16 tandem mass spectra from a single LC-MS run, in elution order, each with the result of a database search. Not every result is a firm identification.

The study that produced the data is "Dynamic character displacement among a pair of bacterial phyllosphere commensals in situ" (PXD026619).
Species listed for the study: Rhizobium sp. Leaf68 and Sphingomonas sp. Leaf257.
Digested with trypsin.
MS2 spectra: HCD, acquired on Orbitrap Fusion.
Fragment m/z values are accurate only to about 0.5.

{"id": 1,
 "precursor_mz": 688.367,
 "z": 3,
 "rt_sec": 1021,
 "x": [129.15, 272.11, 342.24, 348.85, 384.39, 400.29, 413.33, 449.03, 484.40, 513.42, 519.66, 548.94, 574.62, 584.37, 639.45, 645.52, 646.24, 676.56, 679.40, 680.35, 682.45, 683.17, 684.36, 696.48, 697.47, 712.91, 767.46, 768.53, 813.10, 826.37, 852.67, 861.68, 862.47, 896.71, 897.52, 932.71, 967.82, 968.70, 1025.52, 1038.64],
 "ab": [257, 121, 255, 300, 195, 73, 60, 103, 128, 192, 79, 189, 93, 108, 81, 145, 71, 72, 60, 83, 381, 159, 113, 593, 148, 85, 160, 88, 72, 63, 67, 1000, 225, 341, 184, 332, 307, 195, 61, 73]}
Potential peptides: none found

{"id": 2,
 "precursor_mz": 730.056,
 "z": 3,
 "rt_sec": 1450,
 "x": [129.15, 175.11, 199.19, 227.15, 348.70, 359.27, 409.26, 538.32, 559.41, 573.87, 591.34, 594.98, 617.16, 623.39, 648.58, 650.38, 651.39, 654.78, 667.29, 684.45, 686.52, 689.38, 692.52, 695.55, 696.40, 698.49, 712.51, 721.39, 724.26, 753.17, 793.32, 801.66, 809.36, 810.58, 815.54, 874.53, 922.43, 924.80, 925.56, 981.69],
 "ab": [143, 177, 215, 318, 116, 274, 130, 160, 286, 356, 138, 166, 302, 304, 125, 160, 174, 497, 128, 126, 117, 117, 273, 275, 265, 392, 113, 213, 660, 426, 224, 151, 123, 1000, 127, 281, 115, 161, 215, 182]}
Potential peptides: {"ILLTKN[Deamidated]DKDAGGQHHSIPSR": "strong"}
Explained intensity: 66%; Cleavages seen: 13 of 19
Annotation: y1 (175.11) | y3 (359.27) | y5 (559.41) | y6 (696.40) | y6^2 (348.70) | y10^2 (538.32) | y11^2 (573.87) | y13^2 (695.55) | y14^2 (753.17) | y15^2 (810.58) | y16^2 (874.53) | y17^3 (617.16) | y18^2 (981.69) | y18^3 (654.78) | y19^3 (692.52) | b2 (227.15) | b6 (684.45) | b15^2 (815.54) | a2 (199.19) | y13-H2O^2 or y19-H2O^3 (686.52) | prec-H2O^3 (724.26)

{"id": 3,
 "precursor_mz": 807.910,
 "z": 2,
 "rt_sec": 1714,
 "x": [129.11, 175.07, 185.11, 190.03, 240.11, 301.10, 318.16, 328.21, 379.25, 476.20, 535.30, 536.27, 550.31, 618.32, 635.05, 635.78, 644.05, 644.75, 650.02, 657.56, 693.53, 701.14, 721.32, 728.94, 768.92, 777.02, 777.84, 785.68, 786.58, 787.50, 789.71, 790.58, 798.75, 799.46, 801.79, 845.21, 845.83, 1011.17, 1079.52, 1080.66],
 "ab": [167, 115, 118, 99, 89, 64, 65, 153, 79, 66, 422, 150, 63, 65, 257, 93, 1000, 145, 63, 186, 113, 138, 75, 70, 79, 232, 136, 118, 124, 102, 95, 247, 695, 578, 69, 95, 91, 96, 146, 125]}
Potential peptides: {"LVDVANNTHDGRFR picked at isotope +1": "moderate"}
Annotation: y1 (175.07) | y4 (535.30) | y11^2 (644.05) | b3 (328.21) | b10 (1079.52) | y11-H2O^2 (635.05) | a2 (185.11) | prec-H2O^2 (798.75) | y4 M+1 (536.27) | b10 M+1 (1080.66)

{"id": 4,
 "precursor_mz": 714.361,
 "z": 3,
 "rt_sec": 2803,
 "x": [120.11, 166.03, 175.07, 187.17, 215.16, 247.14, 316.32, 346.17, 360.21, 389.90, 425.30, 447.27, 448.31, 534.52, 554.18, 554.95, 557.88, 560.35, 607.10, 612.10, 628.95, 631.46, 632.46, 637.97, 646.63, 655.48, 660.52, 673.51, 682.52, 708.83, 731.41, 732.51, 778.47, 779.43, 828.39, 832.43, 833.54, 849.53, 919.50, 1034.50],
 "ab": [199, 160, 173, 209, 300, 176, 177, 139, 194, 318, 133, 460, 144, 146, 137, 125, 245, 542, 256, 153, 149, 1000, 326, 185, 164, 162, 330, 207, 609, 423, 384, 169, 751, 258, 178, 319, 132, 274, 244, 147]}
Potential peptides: {"INREFATSN[Deamidated]GSNAFALSGKR": "weak", "INREFATSN[Deamidated]GSNAFAISGKR": "weak"}
Annotation for the leading candidate: y1 (175.07) | y3 (360.21) | y4 (447.27) | y5 (560.35) | y6 (631.46) | y6^2 (316.32) | y7 (778.47) | y7^2 (389.90) | y8 (849.53) | y8^2 (425.30) | y11^2 (554.18) | y12^2 (612.10) | y13^2 (655.48) | b5 (660.52) | b6 (731.41) | b7 (832.43) | b8 (919.50) | b9 (1034.50) | b13^2 (682.52) | b12-H2O^2 (637.97) | b13-H2O^2 (673.51) | b12^2 or y13-H2O^2 (646.63) | immonium F (120.11) | y4 M+1 (448.31) | y6 M+1 (632.46) | b6 M+1 (732.51) | y7 M+1 (779.43) | b7 M+1 (833.54)

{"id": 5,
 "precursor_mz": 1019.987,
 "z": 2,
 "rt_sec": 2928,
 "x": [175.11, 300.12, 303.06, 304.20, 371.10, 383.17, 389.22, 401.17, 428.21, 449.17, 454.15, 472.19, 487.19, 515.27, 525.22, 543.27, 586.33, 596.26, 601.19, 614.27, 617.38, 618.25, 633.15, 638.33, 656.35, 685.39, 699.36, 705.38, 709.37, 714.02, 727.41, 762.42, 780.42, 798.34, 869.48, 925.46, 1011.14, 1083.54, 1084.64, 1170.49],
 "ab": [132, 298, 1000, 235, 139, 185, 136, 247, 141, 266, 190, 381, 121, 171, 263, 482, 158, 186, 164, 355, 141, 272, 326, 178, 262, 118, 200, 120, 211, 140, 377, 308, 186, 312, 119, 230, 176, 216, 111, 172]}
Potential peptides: {"APSDTAALAASGTYGSNN[Deamidated]TIR": "strong", "APSDTAALAASGTYGSN[Deamidated]NTIR": "very weak"}
Explained intensity: 61%; Cleavages seen: 14 of 20
Annotation for the leading candidate: y1 (175.11) | y3 (389.22) | y5 (618.25) | y6 (705.38) | y7 (762.42) | y8 (925.46) | y10 (1083.54) | y11 (1170.49) | b4 (371.10) | b5 (472.19) | b6 (543.27) | b7 (614.27) | b8 (727.41) | b9 (798.34) | b10 (869.48) | y4-NH3 (487.19) | b5-H2O (454.15) | b6-H2O (525.22) | b7-H2O (596.26) | b8-H2O (709.37) | b9-H2O (780.42) | a6 (515.27) | a7 (586.33) | a8 (699.36) | prec-H2O^2 (1011.14) | y10 M+1 (1084.64)

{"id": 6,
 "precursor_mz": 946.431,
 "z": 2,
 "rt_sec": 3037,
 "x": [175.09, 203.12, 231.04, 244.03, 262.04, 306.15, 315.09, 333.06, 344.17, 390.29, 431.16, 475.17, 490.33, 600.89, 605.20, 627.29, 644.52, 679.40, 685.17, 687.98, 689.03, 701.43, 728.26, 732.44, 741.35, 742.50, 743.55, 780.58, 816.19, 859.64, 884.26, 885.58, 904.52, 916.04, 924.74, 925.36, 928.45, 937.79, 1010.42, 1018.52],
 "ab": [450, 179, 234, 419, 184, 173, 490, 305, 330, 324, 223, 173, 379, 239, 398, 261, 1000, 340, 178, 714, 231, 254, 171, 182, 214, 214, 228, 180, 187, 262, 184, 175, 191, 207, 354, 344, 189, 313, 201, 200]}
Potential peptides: {"[Carbamyl]-MSAGQSPTANYNHALMR": "strong"}
Explained intensity: 59%; Cleavages seen: 12 of 16
Annotation: y1 (175.09) | y2 (306.15) | y4 (490.33) | y5 (627.29) | y6 (741.35) | y7 (904.52) | y8 (1018.52) | y11^2 (644.52) | y12^2 (687.98) | y14^2 (780.58) | y15^2 (816.19) | b2 (262.04) | b3 (333.06) | b4 (390.29) | b6 (605.20) | b2-H2O (244.03) | b3-H2O (315.09) | b7-NH3 (685.17) | y16^2 or b16^2 (859.64) | prec-H2O^2 (937.79)

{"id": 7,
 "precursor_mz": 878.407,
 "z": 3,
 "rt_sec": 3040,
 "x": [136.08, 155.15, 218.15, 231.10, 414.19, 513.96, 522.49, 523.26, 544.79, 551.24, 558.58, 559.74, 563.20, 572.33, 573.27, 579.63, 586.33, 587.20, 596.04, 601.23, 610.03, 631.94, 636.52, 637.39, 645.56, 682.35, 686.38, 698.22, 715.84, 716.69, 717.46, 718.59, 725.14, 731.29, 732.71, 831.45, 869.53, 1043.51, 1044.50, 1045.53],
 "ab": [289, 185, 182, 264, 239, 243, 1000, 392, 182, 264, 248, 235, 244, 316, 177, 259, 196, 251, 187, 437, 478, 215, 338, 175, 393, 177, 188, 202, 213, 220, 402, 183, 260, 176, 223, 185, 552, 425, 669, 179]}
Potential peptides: {"YIHAN[Deamidated]C[Carbamidomethyl]MATVGAVSNPDNGNTNLAK": "very weak", "YIHANC[Carbamidomethyl]MATVGAVSN[Deamidated]PDNGNTNLAK": "very weak", "YIHANC[Carbamidomethyl]MATVGAVSNPDN[Deamidated]GNTNLAK": "very weak"}
Annotation for the leading candidate: y2 (218.15) | y7 (717.46) | y8 (831.45) | y10 (1043.51) | y10^2 (522.49) | b3 (414.19) | b12^2 (645.56) | b20^2 (1044.50) | b13-H2O^2 (686.38) | immonium Y (136.08) | y7 M+1 (718.59)

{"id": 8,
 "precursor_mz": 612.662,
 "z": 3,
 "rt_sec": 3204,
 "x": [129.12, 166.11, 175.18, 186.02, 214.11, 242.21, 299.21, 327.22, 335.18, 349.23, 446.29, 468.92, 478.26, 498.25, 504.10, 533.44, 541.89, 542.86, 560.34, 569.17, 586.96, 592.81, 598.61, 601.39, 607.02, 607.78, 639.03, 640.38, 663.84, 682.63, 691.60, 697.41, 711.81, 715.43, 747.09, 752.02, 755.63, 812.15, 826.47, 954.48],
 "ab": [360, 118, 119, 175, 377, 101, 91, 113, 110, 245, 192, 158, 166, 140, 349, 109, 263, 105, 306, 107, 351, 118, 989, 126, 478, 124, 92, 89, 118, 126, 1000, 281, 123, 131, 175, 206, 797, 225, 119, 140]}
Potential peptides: {"[Carbamyl]-GLLKGQIEQEHNGLTR": "strong"}
Explained intensity: 67%; Cleavages seen: 10 of 15; Source protein: Trigger factor (tig, A0ABU5LRN5)
Annotation: y1 (175.18) | y4 (446.29) | y5 (560.34) | y6 (697.41) | y6^2 (349.23) | y7 (826.47) | y8 (954.48) | y10^2 (598.61) | y12^2 (691.60) | y13^2 (755.63) | y13^3 (504.10) | y14^2 (812.15) | b2 (214.11) | b3 (327.22) | b6 (640.38) | b11^2 (639.03) | y8-H2O^2 (468.92) | y9-H2O^2 (533.44) | b13-H2O^2 (715.43) | a3 (299.21) | prec-H2O^3 (607.02)

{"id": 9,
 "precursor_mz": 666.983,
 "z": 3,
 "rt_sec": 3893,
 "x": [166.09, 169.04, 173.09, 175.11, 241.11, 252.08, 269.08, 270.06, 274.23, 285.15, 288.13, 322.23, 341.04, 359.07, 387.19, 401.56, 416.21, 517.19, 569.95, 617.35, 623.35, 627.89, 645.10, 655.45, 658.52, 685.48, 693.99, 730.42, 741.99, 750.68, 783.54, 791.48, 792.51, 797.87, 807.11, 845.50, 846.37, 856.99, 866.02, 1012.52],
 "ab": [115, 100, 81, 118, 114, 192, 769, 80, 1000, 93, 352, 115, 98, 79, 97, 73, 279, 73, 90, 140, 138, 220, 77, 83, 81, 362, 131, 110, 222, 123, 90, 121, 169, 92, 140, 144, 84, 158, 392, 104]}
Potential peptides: {"MHFTIN[Deamidated]GQSHDIEVDVR": "strong"}
Explained intensity: 66%; Cleavages seen: 12 of 16
Annotation: y1 (175.11) | y2 (274.23) | y5 (617.35) | y6 (730.42) | y7 (845.50) | y11^2 (627.89) | y12^2 (685.48) | y13^2 (741.99) | y14^2 (792.51) | y15^2 (866.02) | y16^3 (623.35) | b2 (269.08) | b3 (416.21) | b4 (517.19) | b7^2 (401.56) | y14-H2O^2 (783.54) | y15-H2O^2 (856.99) | a2 (241.11) | y7 M+1 (846.37)

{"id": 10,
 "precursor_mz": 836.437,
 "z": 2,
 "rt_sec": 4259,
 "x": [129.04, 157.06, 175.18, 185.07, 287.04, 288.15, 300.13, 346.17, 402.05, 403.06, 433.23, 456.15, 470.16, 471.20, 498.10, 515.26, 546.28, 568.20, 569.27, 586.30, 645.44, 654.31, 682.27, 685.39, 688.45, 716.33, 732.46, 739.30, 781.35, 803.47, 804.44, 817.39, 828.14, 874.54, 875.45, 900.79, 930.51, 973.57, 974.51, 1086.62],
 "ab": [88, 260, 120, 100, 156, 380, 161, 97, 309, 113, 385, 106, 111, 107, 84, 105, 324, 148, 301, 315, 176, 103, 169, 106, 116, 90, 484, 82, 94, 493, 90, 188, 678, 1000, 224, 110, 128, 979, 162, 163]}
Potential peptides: {"AIN[Deamidated]GNDIVAASVLSGNR": "strong"}
Explained intensity: 66%; Cleavages seen: 12 of 16
Annotation: y1 (175.18) | y3 (346.17) | y4 (433.23) | y5 (546.28) | y6 (645.44) | y7 (732.46) | y8 (803.47) | y9 (874.54) | y10 (973.57) | y11 (1086.62) | b2 (185.07) | b3 (300.13) | b6 (586.30) | b6-H2O (568.20) | b6-NH3 (569.27) | b7-NH3 (682.27) | b8-NH3 (781.35) | y1-H2O or a2 (157.06) | y8 M+1 (804.44) | y9 M+1 (875.45) | y10 M+1 (974.51)

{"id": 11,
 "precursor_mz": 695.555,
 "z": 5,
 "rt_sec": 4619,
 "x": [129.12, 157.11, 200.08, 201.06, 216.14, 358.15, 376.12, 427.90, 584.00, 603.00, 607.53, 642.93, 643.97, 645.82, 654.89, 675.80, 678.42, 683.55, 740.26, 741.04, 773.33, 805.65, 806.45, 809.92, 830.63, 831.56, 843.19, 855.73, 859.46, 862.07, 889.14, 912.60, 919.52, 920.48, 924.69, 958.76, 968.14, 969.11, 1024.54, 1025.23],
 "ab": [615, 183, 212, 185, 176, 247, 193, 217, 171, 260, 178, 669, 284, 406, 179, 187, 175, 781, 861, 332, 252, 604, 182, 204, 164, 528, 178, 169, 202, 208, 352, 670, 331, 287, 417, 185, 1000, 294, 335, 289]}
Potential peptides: {"SKPVSGSSEVAQVGIISAN[Deamidated]GDREVGEKIAEAMEK": "moderate"}
Annotation: y5 (607.53) | y6 (678.42) | y8 (919.52) | y11^2 (603.00) | y15^2 (831.56) | y16^2 (889.14) | y17^2 (924.69) | y18^2 (968.14) | y18^3 (645.82) | y19^2 (1024.54) | y19^3 (683.55) | y21^3 (740.26) | b2 (216.14) | b3^2 (157.11) | b9 (859.46) | y1-H2O (129.12) | y22^3 or y7-H2O (773.33)

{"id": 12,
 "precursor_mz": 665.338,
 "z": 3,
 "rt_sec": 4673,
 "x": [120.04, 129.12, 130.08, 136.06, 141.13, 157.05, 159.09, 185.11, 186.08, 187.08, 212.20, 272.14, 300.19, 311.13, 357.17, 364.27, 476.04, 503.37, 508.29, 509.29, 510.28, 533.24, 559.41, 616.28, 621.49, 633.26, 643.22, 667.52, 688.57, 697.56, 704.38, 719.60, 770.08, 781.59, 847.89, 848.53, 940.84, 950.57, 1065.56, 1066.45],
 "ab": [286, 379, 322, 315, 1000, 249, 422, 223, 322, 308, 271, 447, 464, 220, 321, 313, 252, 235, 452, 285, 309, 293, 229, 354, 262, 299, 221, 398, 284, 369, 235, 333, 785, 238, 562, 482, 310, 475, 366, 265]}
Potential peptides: {"IWGVTGDSLN[Deamidated]AFNDSLRK": "strong"}
Explained intensity: 46%; Cleavages seen: 9 of 17; Source protein: Pyruvate dehydrogenase [ubiquinone] (poxB, A0A7Y7US09)
Annotation: y4 (503.37) | y8 (950.57) | y8^2 (476.04) | y9 (1065.56) | y9^2 (533.24) | y11^2 (633.26) | y13^2 (719.60) | y14^2 (770.08) | y16^2 (847.89) | y17^2 (940.84) | b2 (300.19) | b3 (357.17) | y1-H2O (129.12) | a2 (272.14) | immonium F (120.04) | immonium W (159.09) | y9 M+1 (1066.45)

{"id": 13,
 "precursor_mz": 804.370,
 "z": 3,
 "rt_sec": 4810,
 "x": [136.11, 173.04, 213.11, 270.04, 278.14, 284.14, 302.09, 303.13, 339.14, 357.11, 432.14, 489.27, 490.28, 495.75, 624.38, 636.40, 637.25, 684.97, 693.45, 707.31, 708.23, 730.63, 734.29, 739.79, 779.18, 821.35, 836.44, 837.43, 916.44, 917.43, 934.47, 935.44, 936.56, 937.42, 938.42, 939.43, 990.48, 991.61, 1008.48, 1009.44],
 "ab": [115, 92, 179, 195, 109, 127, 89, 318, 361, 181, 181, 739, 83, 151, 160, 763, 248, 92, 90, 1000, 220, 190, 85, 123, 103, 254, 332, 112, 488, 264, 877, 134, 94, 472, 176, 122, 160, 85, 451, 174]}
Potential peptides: {"[Carbamyl]-AYMTSHSIPDGSIATEAFGEQR": "moderate"}
Annotation: y2 (303.13) | y3 (432.14) | y4 (489.27) | y5 (636.40) | y6 (707.31) | y7 (836.44) | y8 (937.42) | y9 (1008.48) | y14^2 (739.79) | b2 (278.14) | b6 (734.29) | b7 (821.35) | b8 (934.47) | y12-H2O^2 (624.38) | b8-H2O (916.44) | b13-H2O^2 (693.45) | b19^2 or y9-H2O (990.48) | immonium Y (136.11) | y4 M+1 (490.28) | y5 M+1 (637.25) | y6 M+1 (708.23) | y7 M+1 (837.43) | b8-H2O M+1 (917.43) | b8 M+1 (935.44) | y8 M+1 (938.42) | y9 M+1 (1009.44)

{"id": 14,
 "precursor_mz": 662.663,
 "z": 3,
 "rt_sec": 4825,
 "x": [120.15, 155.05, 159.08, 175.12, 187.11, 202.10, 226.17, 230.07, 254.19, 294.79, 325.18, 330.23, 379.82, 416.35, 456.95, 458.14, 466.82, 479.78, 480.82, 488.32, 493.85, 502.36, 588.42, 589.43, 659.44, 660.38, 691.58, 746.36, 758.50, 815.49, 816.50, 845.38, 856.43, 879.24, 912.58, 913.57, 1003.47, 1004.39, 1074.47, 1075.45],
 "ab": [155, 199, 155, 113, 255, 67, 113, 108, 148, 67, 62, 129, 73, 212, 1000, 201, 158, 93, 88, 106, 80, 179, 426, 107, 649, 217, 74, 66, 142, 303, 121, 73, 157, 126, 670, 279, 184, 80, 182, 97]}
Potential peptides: {"[Carbamyl]-WNNFHNFAPGVAGDLKR": "strong"}
Explained intensity: 79%; Cleavages seen: 11 of 16
Annotation: y1 (175.12) | y3 (416.35) | y5 (588.42) | y5^2 (294.79) | y6 (659.44) | y6^2 (330.23) | y7 (758.50) | y7^2 (379.82) | y8 (815.49) | y9 (912.58) | y9^2 (456.95) | y13^2 (691.58) | y16^2 (879.24) | b1 (230.07) | b6 (856.43) | b7 (1003.47) | b7^2 (502.36) | b8 (1074.47) | a1 (202.10) | immonium F (120.15) | immonium W (159.08) | y5 M+1 (589.43) | y6 M+1 (660.38) | y8 M+1 (816.50) | y9 M+1 (913.57) | b7 M+1 (1004.39) | b8 M+1 (1075.45)

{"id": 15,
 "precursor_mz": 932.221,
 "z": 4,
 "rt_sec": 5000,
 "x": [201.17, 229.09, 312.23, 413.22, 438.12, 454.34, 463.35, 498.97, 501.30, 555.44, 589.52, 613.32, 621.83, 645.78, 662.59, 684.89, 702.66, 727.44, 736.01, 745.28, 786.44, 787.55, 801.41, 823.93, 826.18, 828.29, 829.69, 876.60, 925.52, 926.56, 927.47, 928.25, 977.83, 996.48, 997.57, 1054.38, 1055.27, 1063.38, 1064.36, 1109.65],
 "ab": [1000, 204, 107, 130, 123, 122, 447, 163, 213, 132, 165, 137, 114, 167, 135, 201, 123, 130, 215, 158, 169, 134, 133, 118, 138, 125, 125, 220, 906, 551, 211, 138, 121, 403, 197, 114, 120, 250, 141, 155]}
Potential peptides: {"DLN[Deamidated]GDGDLLDRTTTIGNTTTNGGVTLLAPSQTVTHR": "weak", "DLNGDGDLLDRTTTIGNTTTN[Deamidated]GGVTLLAPSQTVTHR": "very weak"}
Annotation for the leading candidate: y2 (312.23) | y3 (413.22) | y5 (613.32) | y7 (828.29) | y8 (925.52) | y8^2 (463.35) | y9 (996.48) | y9^2 (498.97) | y10 (1109.65) | y10^2 (555.44) | y12^2 (662.59) | y16^2 (826.18) | y17^2 (876.60) | y19^2 (977.83) | y21^2 (1063.38) | b2 (229.09) | b14^2 (745.28) | a2 (201.17) | b15^2 or b8 (801.41) | y8 M+1 (926.56) | y9 M+1 (997.57)

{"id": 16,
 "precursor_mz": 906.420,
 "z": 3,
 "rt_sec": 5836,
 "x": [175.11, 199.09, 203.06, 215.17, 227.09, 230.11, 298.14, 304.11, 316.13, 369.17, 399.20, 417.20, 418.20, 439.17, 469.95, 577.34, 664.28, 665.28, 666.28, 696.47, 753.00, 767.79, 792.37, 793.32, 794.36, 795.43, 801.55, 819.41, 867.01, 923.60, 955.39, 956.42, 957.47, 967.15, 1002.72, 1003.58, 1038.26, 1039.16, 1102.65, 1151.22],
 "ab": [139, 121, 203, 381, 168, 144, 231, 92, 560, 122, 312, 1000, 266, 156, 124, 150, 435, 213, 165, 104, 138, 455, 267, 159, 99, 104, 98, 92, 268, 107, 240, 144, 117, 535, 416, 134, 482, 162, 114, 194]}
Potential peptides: {"SDITPEAASILDNAITQYQSC[Carbamidomethyl]GNAR, carrying a sodium ion in place of a proton (+21.982 Da) at an undetermined site": "strong"}
Annotation: y1 (175.11) | y5 (577.34) | y6 (664.28) | y7 (792.37) | y8 (955.39) | y15^2 (867.01) | y16^2 (923.60) | y17^2 (967.15) | y18^2 (1002.72) | y19^2 (1038.26) | y20^2 (1102.65) | b2 (203.06) | b3 (316.13) | b15^2 (767.79) | y14-H2O^2 (801.55) | b3-H2O (298.14) | y4-H2O or b4-H2O (399.20) | y4 or b4 (417.20) | y21^2 or b21^2 (1151.22) | y6 M+1 (665.28) | y7 M+1 (793.32) | y8 M+1 (956.42)